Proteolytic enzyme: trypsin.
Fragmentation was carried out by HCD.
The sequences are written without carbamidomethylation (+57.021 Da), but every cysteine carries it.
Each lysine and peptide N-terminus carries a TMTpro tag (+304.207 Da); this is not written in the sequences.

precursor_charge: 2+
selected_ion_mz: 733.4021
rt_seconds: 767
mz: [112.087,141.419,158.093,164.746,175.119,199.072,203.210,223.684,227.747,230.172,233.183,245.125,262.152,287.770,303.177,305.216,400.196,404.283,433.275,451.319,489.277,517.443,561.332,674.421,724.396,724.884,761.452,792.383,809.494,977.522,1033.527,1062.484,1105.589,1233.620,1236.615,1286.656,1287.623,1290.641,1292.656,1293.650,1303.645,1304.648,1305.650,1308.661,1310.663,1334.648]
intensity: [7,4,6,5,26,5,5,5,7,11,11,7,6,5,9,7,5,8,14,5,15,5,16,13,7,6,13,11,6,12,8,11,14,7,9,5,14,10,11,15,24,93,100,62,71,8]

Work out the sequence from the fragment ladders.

For precursor m/z 733.4021 and charge 2+: neutral mass 1464.790 Da.

Beginning at water plus a proton (19.018), read the y ions from the C-terminus:
y1 175.119: +156.101 = R
y2 262.152: +87.033 = S
y4 489.277: +227.125 = a gap that may be A + R, or L/I + N, or Q + V (this step gives no order)
y ion 792.383: +303.106 = residues not identified by this step
y ion 1033.527: +241.144 = a gap that may be L/I + Q (this step gives no order)
Remainder from the last y ion to MH+: 432.27 = Q with the terminal +304.21

b ladder as read from the N-terminus, with a proton (1.007) as the base:
b1 433.275: +432.268 = Q with the terminal +304.21
b2 561.332: +128.057 = Q
b3 674.421: +113.089 = L/I
b4 761.452: +87.031 = S
b6 977.522: +216.070 = a gap that may be D + T, or E + S (this step gives no order)
b7 1105.589: +128.067 = Q
(MH+ - H2O) less the final b ion: 342.20 = a gap that may be R + W (this step gives no order)

Across the two ladders, b 1105.589 to the complement of y 262.152: 99.06 = V

Sequence with mass gaps: QQLS<216.070>QVSR. Any L could be I.

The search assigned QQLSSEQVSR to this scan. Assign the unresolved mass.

SE accounts for the 216.070 gap (calc. 216.075).
Whole peptide: calculated 1464.786 Da, measured 1464.790.

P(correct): 99%
Labelled peaks: 175.119 y1; 262.152 y2; 489.277 y4; 792.383 y7; 1033.527 y9; 433.275 b1; 561.332 b2; 674.421 b3; 761.452 b4; 977.522 b6; 1105.589 b7; 158.093 y1-NH3; 245.125 y2-NH3; 724.396 precursor-H2O++; 724.884 precursor-NH3++; 112.087 Imm-R-NH3; 305.216 cleaved tag